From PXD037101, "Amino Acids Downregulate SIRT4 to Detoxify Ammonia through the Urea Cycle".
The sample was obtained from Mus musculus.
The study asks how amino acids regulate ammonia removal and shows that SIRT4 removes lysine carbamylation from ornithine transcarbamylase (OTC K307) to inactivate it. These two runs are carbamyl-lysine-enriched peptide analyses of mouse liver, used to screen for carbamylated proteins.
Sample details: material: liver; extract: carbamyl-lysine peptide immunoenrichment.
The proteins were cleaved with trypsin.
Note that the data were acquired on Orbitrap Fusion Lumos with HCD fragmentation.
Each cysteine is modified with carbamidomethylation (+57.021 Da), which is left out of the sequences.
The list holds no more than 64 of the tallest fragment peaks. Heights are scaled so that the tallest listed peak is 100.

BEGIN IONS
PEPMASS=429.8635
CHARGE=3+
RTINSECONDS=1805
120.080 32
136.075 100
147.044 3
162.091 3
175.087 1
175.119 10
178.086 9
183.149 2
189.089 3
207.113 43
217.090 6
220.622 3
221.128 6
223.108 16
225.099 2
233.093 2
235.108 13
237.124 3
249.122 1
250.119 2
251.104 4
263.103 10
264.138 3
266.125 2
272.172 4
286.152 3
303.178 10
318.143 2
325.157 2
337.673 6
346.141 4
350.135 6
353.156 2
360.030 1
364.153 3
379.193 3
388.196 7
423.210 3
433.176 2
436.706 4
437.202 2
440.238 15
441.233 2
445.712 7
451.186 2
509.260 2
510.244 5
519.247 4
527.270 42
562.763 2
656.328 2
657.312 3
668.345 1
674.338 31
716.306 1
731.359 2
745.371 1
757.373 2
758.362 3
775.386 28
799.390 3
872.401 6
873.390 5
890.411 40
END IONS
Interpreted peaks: {"175.119": "y1 +R", "303.178": "y2 +Q", "440.238": "y3 +H", "220.622": "y3++", "527.270": "y4 +S", "264.138": "y4++", "674.338": "y5 +F", "337.673": "y5++", "775.386": "y6 +T", "388.196": "y6++", "890.411": "y7 +D", "445.712": "y7++", "519.247": "y8++ +F", "562.763": "y9++ +S", "251.104": "b2 +YS", "286.152": "y2-NH3", "423.210": "y3-NH3", "509.260": "y4-H2O", "510.244": "y4-NH3", "656.328": "y5-H2O", "657.312": "y5-NH3", "757.373": "y6-H2O", "758.362": "y6-NH3", "379.193": "y6-H2O++", "872.401": "y7-H2O", "873.390": "y7-NH3", "436.706": "y7-H2O++", "437.202": "y7-NH3++", "233.093": "b2-H2O", "223.108": "a2", "207.113": "int(SF-CO)", "221.128": "int(TF-CO)", "225.099": "int(SH)", "235.108": "int(SF)", "249.122": "int(TF)", "263.103": "int(FD)", "266.125": "int(HQ)", "346.141": "int(FDT-H2O)", "350.135": "int(SFD)", "353.156": "int(SHQ)", "364.153": "int(FDT)", "451.186": "int(SFDT)", "120.080": "immonium F", "136.075": "immonium Y"}
Possible peptides:
- YSFDTFSHQR (confidence 0.99)
Modifications: none; Elemental formula: C58H78N16O18; Calculated monoisotopic mass: 1286.5680 Da; Precursor mass error: +0.5 ppm; Bonds covered: 9 of 9; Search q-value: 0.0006; Precursor neutral mass: 1286.569 Da; Order not fixed by the main ion series: none